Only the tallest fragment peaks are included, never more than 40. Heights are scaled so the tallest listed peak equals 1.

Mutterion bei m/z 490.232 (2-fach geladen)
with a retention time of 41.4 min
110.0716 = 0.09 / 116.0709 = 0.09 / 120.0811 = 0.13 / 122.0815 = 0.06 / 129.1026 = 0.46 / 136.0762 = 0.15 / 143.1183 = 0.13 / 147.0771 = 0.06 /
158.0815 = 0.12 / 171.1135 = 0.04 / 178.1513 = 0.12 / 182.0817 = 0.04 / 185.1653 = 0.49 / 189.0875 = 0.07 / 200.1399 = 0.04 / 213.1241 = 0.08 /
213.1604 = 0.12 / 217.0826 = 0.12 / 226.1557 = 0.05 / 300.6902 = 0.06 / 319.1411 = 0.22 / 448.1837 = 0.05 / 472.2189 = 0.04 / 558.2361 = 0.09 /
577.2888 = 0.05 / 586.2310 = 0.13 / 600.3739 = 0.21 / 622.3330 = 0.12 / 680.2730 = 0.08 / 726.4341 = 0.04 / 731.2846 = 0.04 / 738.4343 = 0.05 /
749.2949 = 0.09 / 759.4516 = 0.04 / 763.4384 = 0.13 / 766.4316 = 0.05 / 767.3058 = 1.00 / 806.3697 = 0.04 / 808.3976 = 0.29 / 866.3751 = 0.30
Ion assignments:
767.3058 y6
185.1653 a2
866.3751 y7
319.1411 y2
136.0762 imm. Y
213.1604 b2
749.2949 y6-H2O
110.0716 imm. H
680.2730 y5
189.0875 int(ST)
448.1837 y3
182.0817 y1
First choice: IVSTMEHY
P(correct): 0.99
Share of listed intensity explained: 48% | Bond coverage: 6 of 7 | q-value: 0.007 | Source protein: CST complex subunit STN1 (STN1, Q9H668) | Protein positions: 357-364 | Organism: Homo sapiens | Stretches of unproven order: T4-M5

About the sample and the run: Sample: Homo sapiens. Recorded for this sample: strain: HCT116; material: colon cancer cells. Protease treatment was omitted before the peptides were measured. The instrument was Orbitrap Fusion Lumos.